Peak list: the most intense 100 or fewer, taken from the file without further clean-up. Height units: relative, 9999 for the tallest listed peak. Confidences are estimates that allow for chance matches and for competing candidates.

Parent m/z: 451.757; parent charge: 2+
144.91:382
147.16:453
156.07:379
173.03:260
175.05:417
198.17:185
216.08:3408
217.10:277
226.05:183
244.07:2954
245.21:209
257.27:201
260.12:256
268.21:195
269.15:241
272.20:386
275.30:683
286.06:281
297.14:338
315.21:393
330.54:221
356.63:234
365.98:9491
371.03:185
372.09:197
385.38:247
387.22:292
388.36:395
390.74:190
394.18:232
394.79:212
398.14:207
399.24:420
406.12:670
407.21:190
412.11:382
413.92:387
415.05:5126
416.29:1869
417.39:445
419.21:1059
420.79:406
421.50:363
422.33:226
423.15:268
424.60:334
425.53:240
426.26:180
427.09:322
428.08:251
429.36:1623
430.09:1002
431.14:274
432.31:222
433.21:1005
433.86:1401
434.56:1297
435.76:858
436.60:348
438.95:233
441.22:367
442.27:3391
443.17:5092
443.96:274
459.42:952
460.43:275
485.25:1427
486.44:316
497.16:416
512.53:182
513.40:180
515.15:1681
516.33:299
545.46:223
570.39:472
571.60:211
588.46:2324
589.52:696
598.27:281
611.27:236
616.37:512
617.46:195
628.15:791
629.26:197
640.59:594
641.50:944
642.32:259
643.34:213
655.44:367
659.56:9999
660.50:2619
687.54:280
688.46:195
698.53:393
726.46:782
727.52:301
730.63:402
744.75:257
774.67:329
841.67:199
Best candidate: [Carbamidomethyl]-DAAEAIKK
Est. probability: 65%
Other possibilities: D[Carbamidomethyl]AAEAIKK, 20%
Protein match: Isocitrate dehydrogenase [NADP] cytoplasmic (Idh1, O88844)
Residues: 59-66
Measured neutral mass: 901.499 Da
Marked peaks for the leading candidate:
659.56 y6
365.98 y7^2
443.17 precursor-H2O^2
216.08 a2
244.07 b2
660.50 y6 isotope
588.46 y5
515.15 b5
459.42 y4
641.50 y6-H2O
589.52 y5 isotope
275.30 y2
570.39 y5-H2O
147.16 y1
388.36 y3
315.21 b3
297.14 b3-H2O
516.33 b5 isotope
460.43 y4 isotope
173.03 b1
642.32 y6-H2O isotope

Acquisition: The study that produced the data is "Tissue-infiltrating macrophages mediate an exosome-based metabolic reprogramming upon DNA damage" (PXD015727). Sample from Mus musculus. The digesting enzyme was trypsin. Which instrument? LTQ Orbitrap. Fragment tolerance: 0.5 m/z.